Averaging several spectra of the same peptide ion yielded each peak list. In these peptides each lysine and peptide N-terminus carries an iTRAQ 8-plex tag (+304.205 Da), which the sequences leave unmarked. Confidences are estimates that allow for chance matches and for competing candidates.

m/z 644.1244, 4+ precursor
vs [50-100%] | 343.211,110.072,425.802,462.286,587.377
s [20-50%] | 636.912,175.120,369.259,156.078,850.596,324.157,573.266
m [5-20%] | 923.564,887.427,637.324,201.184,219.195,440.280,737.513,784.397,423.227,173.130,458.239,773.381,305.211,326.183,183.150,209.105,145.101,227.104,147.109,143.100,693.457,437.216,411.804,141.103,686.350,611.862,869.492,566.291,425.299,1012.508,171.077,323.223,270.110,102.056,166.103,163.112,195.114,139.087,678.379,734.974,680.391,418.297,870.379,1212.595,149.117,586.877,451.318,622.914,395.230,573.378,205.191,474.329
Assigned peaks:
ion	m/z
y1 +R	175.120
y3 +PA	343.211
y4 +D	458.239
y5 +D	573.266
y6 +I	686.350
y7 +S	773.381
y8 +N	887.427
b1 +K	737.513
b1^2	369.259
b2 +I	850.596
b2^2	425.802
b3^2 +P	474.329
b5^2 +PE	587.377
b6^2 +V	636.912
b7^2 +L	693.457
y3-NH3	326.183
b8-H2O^2	734.974
internal-PP	195.114
internal-PE	227.104
internal-PPE	324.157
internal-PPEV	423.227
imm E	102.056
whole tag	305.211
Top hit: KIPPEVLTSLNSIDDPAR (confidence 99%)
Elemental formula: C100[13C]14H193N29[15N]2O35; Calculated monoisotopic mass: 2572.4686 Da; Share of listed intensity explained: 51%; Protein match: Lon protease (lon, P0A9M0); Residues: 147-164; Taxon: Escherichia coli; Order not fixed by the main ion series: P4-E5, T8-L10, P16-A17

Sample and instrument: Organism(s): Escherichia coli. Precursor fragmentation: HCD.